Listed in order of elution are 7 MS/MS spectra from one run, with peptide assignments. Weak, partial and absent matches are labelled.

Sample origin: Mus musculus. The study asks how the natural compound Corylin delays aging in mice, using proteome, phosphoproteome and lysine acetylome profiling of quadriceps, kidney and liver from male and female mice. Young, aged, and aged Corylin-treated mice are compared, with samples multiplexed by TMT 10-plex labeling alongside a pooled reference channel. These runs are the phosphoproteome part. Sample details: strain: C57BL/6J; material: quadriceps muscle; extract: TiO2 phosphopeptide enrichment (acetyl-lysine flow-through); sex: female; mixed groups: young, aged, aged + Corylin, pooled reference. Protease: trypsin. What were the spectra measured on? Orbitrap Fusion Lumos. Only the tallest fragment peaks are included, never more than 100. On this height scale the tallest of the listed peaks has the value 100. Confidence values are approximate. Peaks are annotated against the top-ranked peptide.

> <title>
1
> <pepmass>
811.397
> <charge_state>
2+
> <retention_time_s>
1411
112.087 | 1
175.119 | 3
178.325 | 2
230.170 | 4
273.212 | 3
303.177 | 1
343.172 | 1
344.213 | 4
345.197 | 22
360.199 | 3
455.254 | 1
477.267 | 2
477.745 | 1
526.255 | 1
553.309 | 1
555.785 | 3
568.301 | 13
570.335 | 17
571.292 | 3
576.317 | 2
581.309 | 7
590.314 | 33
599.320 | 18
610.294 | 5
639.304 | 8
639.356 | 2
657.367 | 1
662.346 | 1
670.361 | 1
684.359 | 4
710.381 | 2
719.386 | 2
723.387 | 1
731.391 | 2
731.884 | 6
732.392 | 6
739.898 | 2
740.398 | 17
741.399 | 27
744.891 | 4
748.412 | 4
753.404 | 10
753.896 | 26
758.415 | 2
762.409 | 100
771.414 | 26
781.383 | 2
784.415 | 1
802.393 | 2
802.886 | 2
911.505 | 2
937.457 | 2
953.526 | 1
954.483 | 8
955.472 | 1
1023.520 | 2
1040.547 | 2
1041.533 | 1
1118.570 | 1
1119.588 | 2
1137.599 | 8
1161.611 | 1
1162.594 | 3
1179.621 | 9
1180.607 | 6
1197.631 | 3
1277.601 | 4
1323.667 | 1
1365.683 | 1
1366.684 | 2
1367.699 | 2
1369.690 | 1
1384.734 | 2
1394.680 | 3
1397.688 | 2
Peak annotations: 175.119 (y1), 303.177 (y3), 360.199 (y4), 570.335 (y6), 526.255 (y10 2+), 1277.601 (y12), 639.304 (y12 2+), 345.197 (b1), 571.292 (b3), 784.415 (b5), 343.172 (y4-NH3), 553.309 (y6-NH3), 639.356 (y7-H3PO4), 740.398 (y8-H3PO4), 953.526 (y10-H3PO4), 477.267 (y10-H3PO4 2+), 1179.621 (y12-H3PO4), 590.314 (y12-H3PO4 2+), 954.483 (b7-H3PO4), 477.745 (b7-H3PO4 2+), 762.409 (prec-H3PO4 2+), 802.393 (prec-H2O 2+), 802.886 (prec-NH3 2+), 112.087 (immonium R-NH3), 230.170 (whole tag)
Peptide: (+229.16)-DPEGRTS(+79.97)PLGGAR (leaning); alternatively (+229.16)-DPEGRT(+79.97)SPLGGAR (doubtful)
The peaks do not settle the modification site.
Measured neutral mass: 1620.779 Da

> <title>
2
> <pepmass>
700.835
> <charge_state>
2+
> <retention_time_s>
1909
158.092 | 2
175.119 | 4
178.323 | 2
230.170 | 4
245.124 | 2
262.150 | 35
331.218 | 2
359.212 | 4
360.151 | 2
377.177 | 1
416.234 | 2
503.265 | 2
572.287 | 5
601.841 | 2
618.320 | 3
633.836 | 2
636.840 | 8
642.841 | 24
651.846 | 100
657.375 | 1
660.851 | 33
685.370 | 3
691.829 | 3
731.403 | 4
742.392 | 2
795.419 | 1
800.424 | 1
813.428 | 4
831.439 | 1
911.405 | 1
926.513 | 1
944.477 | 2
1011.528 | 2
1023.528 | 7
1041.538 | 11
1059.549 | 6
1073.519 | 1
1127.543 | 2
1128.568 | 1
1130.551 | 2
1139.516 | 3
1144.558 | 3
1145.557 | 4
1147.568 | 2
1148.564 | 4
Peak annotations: 175.119 (y1), 262.150 (y2), 377.177 (y3), 618.320 (y6), 731.403 (y7), 359.212 (b1), 416.234 (b2), 503.265 (b3), 911.405 (b7), 1139.516 (b9), 158.092 (y1-NH3), 245.124 (y2-NH3), 360.151 (y3-NH3), 800.424 (y8-H3PO4), 944.477 (y10-H3PO4), 572.287 (b4-H3PO4), 685.370 (b5-H3PO4), 742.392 (b6-H3PO4), 813.428 (b7-H3PO4), 926.513 (b8-H3PO4), 1041.538 (b9-H3PO4), 1128.568 (b10-H3PO4), 331.218 (a1), 651.846 (prec-H3PO4 2+), 691.829 (prec-H2O 2+), 230.170 (whole tag)
Peptide: (+229.16)-EGSS(+79.97)IGAIDSR (confident)
Matched intensity: 65%
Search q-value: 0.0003
Measured neutral mass: 1399.655 Da

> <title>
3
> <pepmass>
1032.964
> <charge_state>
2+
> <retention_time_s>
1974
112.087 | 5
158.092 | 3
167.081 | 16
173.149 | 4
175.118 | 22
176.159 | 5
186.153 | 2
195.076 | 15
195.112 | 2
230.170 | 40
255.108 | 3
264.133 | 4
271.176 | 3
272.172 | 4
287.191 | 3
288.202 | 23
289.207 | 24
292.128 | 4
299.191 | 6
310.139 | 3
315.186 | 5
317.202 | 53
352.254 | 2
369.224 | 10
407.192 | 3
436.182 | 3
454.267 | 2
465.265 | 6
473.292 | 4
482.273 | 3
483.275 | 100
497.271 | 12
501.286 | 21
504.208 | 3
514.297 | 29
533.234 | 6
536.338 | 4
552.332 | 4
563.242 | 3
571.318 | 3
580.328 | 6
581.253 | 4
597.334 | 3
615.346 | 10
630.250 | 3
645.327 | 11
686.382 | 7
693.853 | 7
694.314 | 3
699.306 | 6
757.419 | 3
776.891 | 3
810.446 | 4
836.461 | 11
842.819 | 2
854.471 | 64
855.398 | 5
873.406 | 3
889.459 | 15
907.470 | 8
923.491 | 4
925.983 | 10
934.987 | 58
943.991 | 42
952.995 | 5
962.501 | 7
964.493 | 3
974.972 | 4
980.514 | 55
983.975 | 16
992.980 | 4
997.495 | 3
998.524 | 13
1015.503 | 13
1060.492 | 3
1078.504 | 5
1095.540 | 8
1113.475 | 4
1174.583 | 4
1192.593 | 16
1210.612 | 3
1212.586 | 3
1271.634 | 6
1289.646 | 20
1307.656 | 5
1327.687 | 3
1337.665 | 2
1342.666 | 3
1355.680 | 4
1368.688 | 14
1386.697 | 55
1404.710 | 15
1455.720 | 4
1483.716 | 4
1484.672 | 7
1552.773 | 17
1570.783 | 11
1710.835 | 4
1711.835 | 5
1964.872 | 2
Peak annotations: 175.118 (y1), 288.202 (y2), 514.297 (y4), 615.346 (y5), 686.382 (y6), 757.419 (y7), 854.471 (y8), 694.314 (y13 2+), 1484.672 (y14), 317.202 (b1), 581.253 (b3), 158.092 (y1-NH3), 271.176 (y2-NH3), 497.271 (y4-NH3), 597.334 (y5-H2O), 836.461 (y8-H2O), 923.491 (y9-H3PO4), 980.514 (y10-H3PO4), 1095.540 (y11-H3PO4), 1192.593 (y12-H3PO4), 1289.646 (y13-H3PO4), 645.327 (y13-H3PO4 2+), 1386.697 (y14-H3PO4), 693.853 (y14-H3PO4 2+), 483.275 (b3-H3PO4), 563.242 (b3-H2O), 580.328 (b4-H3PO4), 889.459 (b7-H3PO4), 1113.475 (b9-H3PO4), 289.207 (a1), 983.975 (prec-H3PO4 2+), 195.112 (internal PP), 310.139 (internal PPD), 407.192 (internal PPPD), 112.087 (immonium R-NH3), 230.170 (whole tag)
Peptide: (+229.16)-SPS(+79.97)PPPDGS(+79.97)PAATPEIR (tentative); alternatively (+229.16)-S(+79.97)PSPPPDGS(+79.97)PAATPEIR (tentative)
The peaks do not settle the modification site.
Measured neutral mass: 2063.913 Da

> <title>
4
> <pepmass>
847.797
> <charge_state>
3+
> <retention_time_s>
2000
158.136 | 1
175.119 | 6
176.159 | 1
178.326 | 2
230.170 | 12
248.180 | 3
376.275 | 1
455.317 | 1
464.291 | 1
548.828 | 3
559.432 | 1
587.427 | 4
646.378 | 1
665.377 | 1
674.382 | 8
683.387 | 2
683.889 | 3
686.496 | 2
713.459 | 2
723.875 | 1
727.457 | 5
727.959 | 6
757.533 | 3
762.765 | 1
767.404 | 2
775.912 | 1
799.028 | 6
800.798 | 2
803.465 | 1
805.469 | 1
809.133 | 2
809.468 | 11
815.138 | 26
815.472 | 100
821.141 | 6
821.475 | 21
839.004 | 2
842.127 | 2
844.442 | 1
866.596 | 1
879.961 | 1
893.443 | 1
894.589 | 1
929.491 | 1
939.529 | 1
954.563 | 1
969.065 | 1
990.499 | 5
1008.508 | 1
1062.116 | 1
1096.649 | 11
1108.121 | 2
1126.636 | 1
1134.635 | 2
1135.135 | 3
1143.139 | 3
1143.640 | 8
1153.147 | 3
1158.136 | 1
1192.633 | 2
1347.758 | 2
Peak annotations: 175.119 (y1), 767.404 (y7), 587.427 (b1), 686.496 (b2), 757.533 (b3), 894.589 (b4), 1096.649 (b6), 548.828 (b6 2+), 727.457 (b7 2+), 893.443 (y9-H3PO4), 990.499 (y10-H3PO4), 1347.758 (y11-H3PO4), 674.382 (y11-H3PO4 2+), 839.004 (b10-H3PO4 2+), 559.432 (a1), 866.596 (a4), 815.138 (prec-H3PO4 3+), 842.127 (prec-NH3 3+), 230.170 (whole tag), 727.959 (b7 2+ isotope)
Peptide: (+229.16)-K(+229.16)VAHSDK(+229.16)PGS(+79.97)TSAVSFR (confident)
Matched intensity: 33%
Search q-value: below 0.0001
Measured neutral mass: 2540.369 Da

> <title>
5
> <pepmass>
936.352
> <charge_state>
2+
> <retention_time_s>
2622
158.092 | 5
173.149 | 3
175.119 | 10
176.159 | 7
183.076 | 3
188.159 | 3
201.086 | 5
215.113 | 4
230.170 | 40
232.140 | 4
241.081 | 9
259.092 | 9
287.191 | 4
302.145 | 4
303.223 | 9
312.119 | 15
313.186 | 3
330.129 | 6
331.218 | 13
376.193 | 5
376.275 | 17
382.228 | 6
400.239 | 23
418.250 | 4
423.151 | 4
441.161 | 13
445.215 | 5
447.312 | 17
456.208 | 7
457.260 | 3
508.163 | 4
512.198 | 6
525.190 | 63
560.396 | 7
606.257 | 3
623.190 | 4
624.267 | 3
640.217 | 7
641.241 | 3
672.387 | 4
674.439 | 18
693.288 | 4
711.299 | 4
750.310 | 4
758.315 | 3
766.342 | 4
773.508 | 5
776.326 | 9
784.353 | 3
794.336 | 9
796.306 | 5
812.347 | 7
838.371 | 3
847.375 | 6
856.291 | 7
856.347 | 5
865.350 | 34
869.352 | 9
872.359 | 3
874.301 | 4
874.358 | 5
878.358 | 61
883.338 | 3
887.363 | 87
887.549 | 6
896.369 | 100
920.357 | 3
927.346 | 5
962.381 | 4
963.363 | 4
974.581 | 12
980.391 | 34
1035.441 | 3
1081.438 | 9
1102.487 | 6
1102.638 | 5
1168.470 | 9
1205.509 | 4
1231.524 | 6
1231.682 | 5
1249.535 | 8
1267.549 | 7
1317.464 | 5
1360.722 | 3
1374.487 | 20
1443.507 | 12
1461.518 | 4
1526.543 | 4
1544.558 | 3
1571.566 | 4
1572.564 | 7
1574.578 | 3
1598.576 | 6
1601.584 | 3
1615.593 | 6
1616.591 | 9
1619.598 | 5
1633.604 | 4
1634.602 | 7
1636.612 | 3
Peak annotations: 175.119 (y1), 232.140 (y2), 376.193 (y4), 525.190 (y5), 640.217 (y6), 796.306 (y8), 883.338 (y9), 980.391 (y10), 1081.438 (y11), 1168.470 (y12), 1317.464 (y13), 1374.487 (y14), 331.218 (b1), 158.092 (y1-NH3), 215.113 (y2-NH3), 302.145 (y3-NH3), 508.163 (y5-NH3), 623.190 (y6-NH3), 962.381 (y10-H2O), 963.363 (y10-NH3), 1443.507 (y15-H3PO4), 400.239 (b2-H3PO4), 457.260 (b3-H3PO4), 606.257 (b4-H3PO4), 693.288 (b5-H3PO4), 794.336 (b6-H3PO4), 874.301 (b6-H2O), 1035.441 (b9-H3PO4), 1249.535 (b11-H3PO4), 303.223 (a1), 887.363 (prec-H3PO4 2+), 927.346 (prec-H2O 2+), 456.208 (internal PSGVD), 230.170 (whole tag)
Peptide: (+229.16)-TS(+79.97)GC(+45.99)STPSGVDC(+45.99)GSGR (fairly confident)
Matched intensity: 43%
Measured neutral mass: 1870.689 Da

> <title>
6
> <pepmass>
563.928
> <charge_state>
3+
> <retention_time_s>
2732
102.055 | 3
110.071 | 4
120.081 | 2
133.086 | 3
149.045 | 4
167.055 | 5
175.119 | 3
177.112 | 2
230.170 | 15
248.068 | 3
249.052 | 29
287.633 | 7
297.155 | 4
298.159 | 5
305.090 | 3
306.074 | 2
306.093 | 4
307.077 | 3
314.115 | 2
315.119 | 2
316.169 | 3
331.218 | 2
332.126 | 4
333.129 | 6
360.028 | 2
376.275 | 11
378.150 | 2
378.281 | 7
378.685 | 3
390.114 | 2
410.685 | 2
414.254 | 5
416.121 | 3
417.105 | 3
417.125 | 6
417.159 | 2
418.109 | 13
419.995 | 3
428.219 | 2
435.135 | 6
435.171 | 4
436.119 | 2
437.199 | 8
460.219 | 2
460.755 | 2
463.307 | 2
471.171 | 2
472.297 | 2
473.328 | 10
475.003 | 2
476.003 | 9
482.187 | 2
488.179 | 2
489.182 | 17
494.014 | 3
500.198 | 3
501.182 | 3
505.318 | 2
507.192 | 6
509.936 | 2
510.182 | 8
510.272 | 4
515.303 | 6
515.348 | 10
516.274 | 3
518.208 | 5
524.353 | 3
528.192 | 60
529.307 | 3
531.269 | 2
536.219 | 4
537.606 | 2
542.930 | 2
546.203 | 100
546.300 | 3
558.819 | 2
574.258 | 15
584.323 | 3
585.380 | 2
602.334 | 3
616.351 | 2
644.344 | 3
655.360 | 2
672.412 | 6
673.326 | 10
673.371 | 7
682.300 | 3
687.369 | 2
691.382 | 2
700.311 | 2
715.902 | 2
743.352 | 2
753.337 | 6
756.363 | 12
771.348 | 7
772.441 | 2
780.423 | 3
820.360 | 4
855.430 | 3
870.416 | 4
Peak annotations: 175.119 (y1), 437.199 (y3), 574.258 (y4), 287.633 (y4 2+), 673.326 (y5), 820.360 (y6), 410.685 (y6 2+), 460.219 (y7 2+), 331.218 (b1), 700.311 (b4), 771.348 (b5), 870.416 (b6), 756.363 (y6-CH4SO), 378.685 (y6-CH4SO 2+), 855.430 (y7-CH4SO), 428.219 (y7-CH4SO 2+), 414.254 (b2-H3PO4), 515.303 (b3-H3PO4), 602.334 (b4-H3PO4), 682.300 (b4-H2O), 673.371 (b5-H3PO4), 753.337 (b5-H2O), 772.441 (b6-H3PO4), 743.352 (a5), 531.269 (prec-H3PO4 3+), 110.071 (immonium H), 230.170 (whole tag)
Peptide: (+229.16)-TT(+79.97)TSAVM(+15.99)VHC(+45.99)LR (leaning); alternatively (+229.16)-TTT(+79.97)SAVM(+15.99)VHC(+45.99)LR (doubtful); alternatively (+229.16)-T(+79.97)TTSAVM(+15.99)VHC(+45.99)LR (doubtful)
The peaks do not settle the modification site.
Measured neutral mass: 1688.762 Da

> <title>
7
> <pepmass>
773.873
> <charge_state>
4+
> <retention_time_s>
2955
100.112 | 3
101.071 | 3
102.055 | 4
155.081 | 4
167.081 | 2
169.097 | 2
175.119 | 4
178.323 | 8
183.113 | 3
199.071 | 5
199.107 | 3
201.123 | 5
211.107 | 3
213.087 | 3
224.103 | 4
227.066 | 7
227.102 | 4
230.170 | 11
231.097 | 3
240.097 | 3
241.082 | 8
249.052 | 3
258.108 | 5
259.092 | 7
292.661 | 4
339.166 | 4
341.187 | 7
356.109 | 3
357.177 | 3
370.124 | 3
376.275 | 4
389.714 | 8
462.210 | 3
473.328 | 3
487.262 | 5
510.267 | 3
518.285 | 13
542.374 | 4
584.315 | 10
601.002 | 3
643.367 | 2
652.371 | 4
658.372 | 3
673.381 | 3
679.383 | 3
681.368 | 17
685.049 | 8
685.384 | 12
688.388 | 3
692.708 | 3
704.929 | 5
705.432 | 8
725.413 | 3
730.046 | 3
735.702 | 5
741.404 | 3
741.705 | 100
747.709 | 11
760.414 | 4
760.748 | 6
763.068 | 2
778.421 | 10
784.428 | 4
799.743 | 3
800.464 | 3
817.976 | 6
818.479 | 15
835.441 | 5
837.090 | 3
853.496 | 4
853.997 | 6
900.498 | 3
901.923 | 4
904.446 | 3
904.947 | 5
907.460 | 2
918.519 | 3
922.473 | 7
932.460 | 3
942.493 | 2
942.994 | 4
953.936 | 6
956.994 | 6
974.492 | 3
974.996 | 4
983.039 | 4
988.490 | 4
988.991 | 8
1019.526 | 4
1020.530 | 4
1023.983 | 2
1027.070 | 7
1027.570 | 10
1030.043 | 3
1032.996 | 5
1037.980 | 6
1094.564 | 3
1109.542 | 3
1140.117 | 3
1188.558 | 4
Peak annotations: 175.119 (y1), 487.262 (y5), 584.315 (y6), 292.661 (y6 2+), 681.368 (y7), 341.187 (y7 2+), 778.421 (y8), 389.714 (y8 2+), 835.441 (y9), 922.473 (y10), 1019.526 (y11), 510.267 (y11 2+), 760.414 (y8-H2O), 988.490 (b17-H3PO4 2+), 101.071 (immonium Q), 230.170 (whole tag), 988.991 (b17-H3PO4 2+ isotope), 1020.530 (y11 isotope)
Peptide: (+229.16)-SFS(+79.97)M(+15.99)QDLTTIRGDGAPAPSGPPPPGTGR (tentative); alternatively (+229.16)-S(+79.97)FSM(+15.99)QDLTTIRGDGAPAPSGPPPPGTGR (doubtful)
The peaks do not settle the modification site.
Measured neutral mass: 3091.463 Da